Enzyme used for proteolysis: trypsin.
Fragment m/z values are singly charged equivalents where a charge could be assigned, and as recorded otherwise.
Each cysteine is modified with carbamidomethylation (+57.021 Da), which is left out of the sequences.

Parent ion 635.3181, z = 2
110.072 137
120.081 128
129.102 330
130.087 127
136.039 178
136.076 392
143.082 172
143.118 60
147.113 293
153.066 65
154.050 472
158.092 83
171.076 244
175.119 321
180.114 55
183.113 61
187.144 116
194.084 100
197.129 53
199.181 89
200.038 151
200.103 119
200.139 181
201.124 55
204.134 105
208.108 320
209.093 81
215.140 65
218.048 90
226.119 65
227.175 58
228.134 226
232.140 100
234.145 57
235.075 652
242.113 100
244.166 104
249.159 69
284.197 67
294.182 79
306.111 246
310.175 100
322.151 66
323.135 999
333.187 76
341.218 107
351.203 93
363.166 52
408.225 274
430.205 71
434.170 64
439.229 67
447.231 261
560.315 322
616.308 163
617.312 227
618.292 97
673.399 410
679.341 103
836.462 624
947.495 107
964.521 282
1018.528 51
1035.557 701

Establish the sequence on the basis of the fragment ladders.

Precursor m/z = 635.3181, charge = 2+, neutral mass = 1268.622 Da.

y series, read from the C-terminus, beginning at water plus a proton (19.018):
y1 175.119: +156.101 = R
y2 232.140: +57.021 = G
y3 333.187: +101.047 = T
y4 447.231: +114.044 = N
y5 560.315: +113.084 = L/I
y6 673.399: +113.084 = L/I
y7 836.462: +163.063 = Y
y8 964.521: +128.059 = Q
y9 1035.557: +71.036 = A
From the final y ion to the full peptide (MH+): 234.07 = perhaps M(+15.99) + S (order unknown)

b series read N-terminus first; origin at a proton (1.007):
b2 235.075: +234.068 = perhaps M(+15.99) + S (order unknown)
b3 306.111: +71.036 = A
b4 434.170: +128.059 = Q

Putting the steps together: {234.068}AQYLLNTGR. This is not a full sequence. I and L are not distinguished.

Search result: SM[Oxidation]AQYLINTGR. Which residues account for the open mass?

234.068 Da is SM[Oxidation], whose residues add up to 234.067.
Whole peptide: calculated 1268.618 Da, measured 1268.622.

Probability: 0.99
Fragment matches: {"136.076": "imm. Y", "158.092": "y1-NH3", "171.076": "b2-CH4SO", "175.119": "y1", "199.181": "internal-LI-CO", "200.103": "internal-AQ", "200.139": "internal-IN-CO", "227.175": "internal-LI", "228.134": "internal-IN", "232.140": "y2", "235.075": "b2", "242.113": "b3-CH4SO", "306.111": "b3", "333.187": "y3", "341.218": "internal-LIN", "363.166": "internal-AQY", "430.205": "y4-NH3", "434.170": "b4", "447.231": "y4", "560.315": "y5", "673.399": "y6", "836.462": "y7", "947.495": "y8-NH3", "964.521": "y8", "1018.528": "y9-NH3", "1035.557": "y9"}